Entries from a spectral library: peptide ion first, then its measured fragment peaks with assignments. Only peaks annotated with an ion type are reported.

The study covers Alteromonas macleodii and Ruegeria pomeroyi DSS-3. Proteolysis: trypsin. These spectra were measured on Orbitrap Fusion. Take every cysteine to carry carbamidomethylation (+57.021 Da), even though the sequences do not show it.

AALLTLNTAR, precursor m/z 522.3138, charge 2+
157.13 4 AL-CO internal
158.09 4 y(1)-NH3
173.09 4 TA internal
175.12 21 y(1)
185.13 5 AL internal
187.14 9 LT-CO internal
197.13 5 LT-H2O internal
199.18 16 LL-CO internal
215.14 8 LT internal
216.10 4 NT internal
227.17 6 LL internal
246.16 4 y(2)
256.17 40 b(3)
329.18 4 y(6)-H2O(2+)
347.20 5 y(3)
385.73 4 y(7)-H2O(2+)
444.22 5 y(4)-NH3
461.25 22 y(4)
574.33 30 y(5)
658.35 5 y(6)-NH3
675.38 100 y(6)
770.45 8 y(7)-H2O
788.46 55 y(7)
901.54 12 y(8)
Confidence in the match: near certain

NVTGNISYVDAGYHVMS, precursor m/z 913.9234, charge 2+
186.12 100 a(2)
209.14 10 HV-CO internal
214.12 62 b(2)
228.13 8 NI internal
237.13 22 HV internal
273.12 42 TGN internal
315.17 17 b(3)
358.15 11 GYH internal
386.20 10 TGNI internal
469.20 20 b(5)-NH3
473.22 38 y(4)
486.23 21 b(5)
582.28 11 b(6)-NH3
693.30 9 y(6)
764.34 22 y(7)
879.36 23 y(8)
978.44 23 y(9)
1123.50 19 y(10)-H2O
1141.49 18 y(10)
1228.53 44 y(11)
1341.62 19 y(12)
1613.70 25 y(15)
Confidence in the match: near certain

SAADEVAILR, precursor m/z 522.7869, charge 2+
158.09 7 y(1)-NH3
159.08 100 b(2)
171.11 7 VA internal
175.12 47 y(1)
187.07 25 AD internal
212.10 19 b(3)-H2O
230.11 19 b(3)
245.08 13 DE internal
258.11 9 AAD internal
271.18 13 y(2)-NH3
288.20 61 y(2)
300.15 6 EVA internal
316.11 15 ADE internal
344.15 6 DEV internal
345.14 9 b(4)
401.29 15 y(3)
415.18 10 ADEV internal
472.32 79 y(4)
571.39 64 y(5)
682.42 8 y(6)-H2O
700.43 54 y(6)
815.46 71 y(7)
886.50 84 y(8)
Confidence in the match: near certain

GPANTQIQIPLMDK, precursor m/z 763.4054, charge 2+
155.08 26 b(2)
183.15 7 IP-CO internal
186.09 10 AN internal
211.14 12 IP internal
216.10 9 NT internal
226.12 20 b(3)
230.11 8 TQ internal
242.15 8 QI internal
262.14 17 y(2)
283.14 11 PAN internal
340.16 11 b(4)
393.18 22 y(3)
423.20 8 b(5)-H2O
457.21 17 PLMD internal
506.26 7 y(4)
552.24 7 b(6)-NH3
585.31 8 y(5)-H2O
603.32 100 y(5)
716.40 16 y(6)
827.43 10 y(7)-NH3
844.46 12 y(7)
957.54 19 y(8)
1085.60 8 y(9)
1186.64 8 y(10)
1300.69 7 y(11)
Confidence in the match: near certain

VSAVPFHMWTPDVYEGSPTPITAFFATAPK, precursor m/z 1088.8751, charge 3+
171.11 32 AV internal
183.15 34 PI-CO internal
199.11 27 TP internal
211.14 21 PI internal
213.09 38 PD internal
240.13 53 b(3)-H2O
244.17 51 y(2)
258.14 48 b(3)
293.11 21 YE internal
312.15 31 PDV internal
312.19 20 TPI internal
315.20 18 y(3)
329.22 22 a(4)
357.21 20 b(4)
487.29 19 y(5)
513.23 19 PFHM internal
582.33 49 y(11)(2+)
634.35 22 y(6)
781.42 17 y(7)
852.46 27 y(8)
953.50 65 y(9)
1055.51 26 b(9)
1138.55 24 b(10)-H2O
1156.56 52 b(10)
1163.64 100 y(11)
1361.74 81 y(13)
1368.64 36 b(12)
1467.72 31 b(13)
1505.79 42 y(15)
1630.75 19 b(14)
Confidence in the match: near certain